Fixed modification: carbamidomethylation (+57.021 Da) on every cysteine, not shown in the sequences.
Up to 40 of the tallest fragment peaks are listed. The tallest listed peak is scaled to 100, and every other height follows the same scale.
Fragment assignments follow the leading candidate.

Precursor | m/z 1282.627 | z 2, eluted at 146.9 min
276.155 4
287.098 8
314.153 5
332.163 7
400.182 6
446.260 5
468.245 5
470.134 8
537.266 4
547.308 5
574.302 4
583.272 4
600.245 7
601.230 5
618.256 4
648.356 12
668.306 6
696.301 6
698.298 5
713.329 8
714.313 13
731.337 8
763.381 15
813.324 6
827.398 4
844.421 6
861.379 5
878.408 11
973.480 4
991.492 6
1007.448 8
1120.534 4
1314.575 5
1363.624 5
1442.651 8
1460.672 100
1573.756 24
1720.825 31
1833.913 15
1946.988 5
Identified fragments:
276.155  y(2)
287.098  b(3)
314.153  LSM-H2O internal
332.163  LSM internal
400.182  b(4)
446.260  y(4)
547.308  y(5)
583.272  PNEIE internal
600.245  b(6)-H2O
601.230  b(6)-NH3
618.256  b(6)
648.356  y(6)
698.298  PNEIED internal
713.329  b(7)-H2O
714.313  b(7)-NH3
731.337  b(7)
763.381  y(7)
827.398  b(8)-NH3
844.421  b(8)
861.379  y(8)-NH3
878.408  y(8)
973.480  b(9)-H2O
991.492  b(9)
1007.448  y(9)
1120.534  y(10)
1363.624  y(12)
1442.651  y(13)-H2O
1460.672  y(13)
1573.756  y(14)
1720.825  y(15)
1833.913  y(16)
1946.988  y(17)
Assignment: GNDLSMLIFLPNEIEDDTTGLEK - very strong, 99%
PTMs: none
Theoretical neutral mass: 2563.2364 Da
Cleavages seen: 16 of 22
From protein: Serpin B6 (LOC115569722, A0A671Z2S3)
Position in protein: 289-311
Organism: Sparus aurata

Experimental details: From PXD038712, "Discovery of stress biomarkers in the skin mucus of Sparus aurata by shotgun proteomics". Sample from Sparus aurata. Recorded for this sample: material: skin mucus; treatment: hypoxia. Digestion was done with trypsin. The experiment used Q Exactive as its mass spectrometer.